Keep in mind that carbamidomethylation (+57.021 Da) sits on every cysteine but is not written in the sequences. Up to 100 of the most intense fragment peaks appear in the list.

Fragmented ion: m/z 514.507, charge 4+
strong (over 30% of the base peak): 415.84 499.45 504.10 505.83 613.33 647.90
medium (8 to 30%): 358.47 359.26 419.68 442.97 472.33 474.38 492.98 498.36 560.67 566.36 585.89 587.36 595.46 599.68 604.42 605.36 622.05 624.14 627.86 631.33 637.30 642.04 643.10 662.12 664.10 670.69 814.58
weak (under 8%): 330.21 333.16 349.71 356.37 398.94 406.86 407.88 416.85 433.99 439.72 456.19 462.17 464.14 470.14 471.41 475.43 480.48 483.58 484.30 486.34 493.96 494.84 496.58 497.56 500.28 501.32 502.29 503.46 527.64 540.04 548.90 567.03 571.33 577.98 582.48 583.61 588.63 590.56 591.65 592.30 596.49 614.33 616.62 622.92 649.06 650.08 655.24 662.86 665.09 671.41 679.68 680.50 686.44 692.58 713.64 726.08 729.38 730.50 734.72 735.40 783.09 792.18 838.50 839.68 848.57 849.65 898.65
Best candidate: (+43.01)-AADRNTGHTEEDKLDVLK 65%
Fragment assignments:
m/z 359.26: y3
m/z 474.38: y4
m/z 587.36: y5
m/z 358.47: y6++
m/z 415.84: y7++
m/z 595.46: y10++
m/z 664.10: y11++
m/z 585.89: y15+++
m/z 624.14: y16+++
m/z 647.90: y17+++
m/z 571.33: b5
m/z 729.38: b7
m/z 613.33: b11++
m/z 670.69: b12++
m/z 637.30: b17+++
m/z 604.42: b11-H2O++
m/z 475.43: y4 isotope

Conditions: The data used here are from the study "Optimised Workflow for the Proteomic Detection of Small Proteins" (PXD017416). The sample under study is from Bacillus subtilis subsp. subtilis str. 168. Conditions of this sample: strain: 168 trp+; material: cells; extract: Lys-C digest; method: LTQ Orbitrap Elite, CID. Ion dissociation was performed by CID. Expect fragment mass errors of up to 0.5 m/z.